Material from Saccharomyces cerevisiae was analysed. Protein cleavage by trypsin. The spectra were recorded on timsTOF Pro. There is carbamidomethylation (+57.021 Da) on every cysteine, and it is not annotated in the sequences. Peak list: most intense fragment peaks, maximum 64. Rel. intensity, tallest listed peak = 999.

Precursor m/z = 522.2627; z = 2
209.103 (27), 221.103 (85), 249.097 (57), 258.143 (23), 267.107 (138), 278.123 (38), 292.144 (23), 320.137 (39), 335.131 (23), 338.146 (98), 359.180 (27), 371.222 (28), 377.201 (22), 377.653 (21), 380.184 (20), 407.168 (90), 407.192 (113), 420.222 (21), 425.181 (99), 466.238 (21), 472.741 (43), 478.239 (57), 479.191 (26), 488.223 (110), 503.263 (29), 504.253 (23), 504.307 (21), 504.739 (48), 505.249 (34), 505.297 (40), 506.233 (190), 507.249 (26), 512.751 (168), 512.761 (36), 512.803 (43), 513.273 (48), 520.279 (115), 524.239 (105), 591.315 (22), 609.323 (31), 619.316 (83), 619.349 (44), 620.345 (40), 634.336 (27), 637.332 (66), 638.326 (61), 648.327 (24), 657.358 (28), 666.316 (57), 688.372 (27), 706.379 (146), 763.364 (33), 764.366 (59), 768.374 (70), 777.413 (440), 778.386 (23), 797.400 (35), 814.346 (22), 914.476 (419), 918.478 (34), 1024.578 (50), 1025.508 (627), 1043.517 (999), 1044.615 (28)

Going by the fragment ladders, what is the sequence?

Precursor (2+) at m/z 522.2627: neutral mass 1042.511 Da.

y ladder, starting at 19.018 for water plus a proton, read from the C-terminus:
y(n) 407.192: +388.174 = residues left unassigned
y(n) 520.279: +113.087 = L/I
y(n) 619.349: +99.070 = V
y(n) 706.379: +87.030 = S
y(n) 777.413: +71.034 = A
y(n) 914.476: +137.063 = H
From the end of the y ladder to the whole peptide (MH+): 129.04 = E

From a start of one proton (1.007), the b ions read from the N-terminal end:
b2 267.107: +266.100 = a mass that would fit E + H
b3 338.146: +71.039 = A
b4 425.181: +87.035 = S
b5 524.239: +99.058 = V
b6 637.332: +113.093 = L/I
b7 768.374: +131.042 = M
Gap from the last b ion to MH+ - H2O: 257.13 = a mass that would fit A + W, or E + K, or R + T

Together the steps give EHASVLM<257.13>, with each open stretch written as its mass. L is written for L/I.

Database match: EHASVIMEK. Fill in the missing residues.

257.13 Da is EK, whose residues add up to 257.138.
The peptide's calculated mass is 1042.512 Da.

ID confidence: 0.99
Fragment matches: 209.103 is internal HA, 249.097 is b2-18, 258.143 is y2-18, 267.107 is b2, 320.137 is b3-18, 338.146 is b3, 407.168 is b4-18, 407.192 is y3, 425.181 is b4, 503.263 is y4-17, 506.233 is b5-18, 520.279 is y4, 524.239 is b5, 619.316 is b6-18, 619.349 is y5, 637.332 is b6, 688.372 is y6-18, 706.379 is y6, 768.374 is b7, 777.413 is y7, 914.476 is y8, 1043.517 is precursor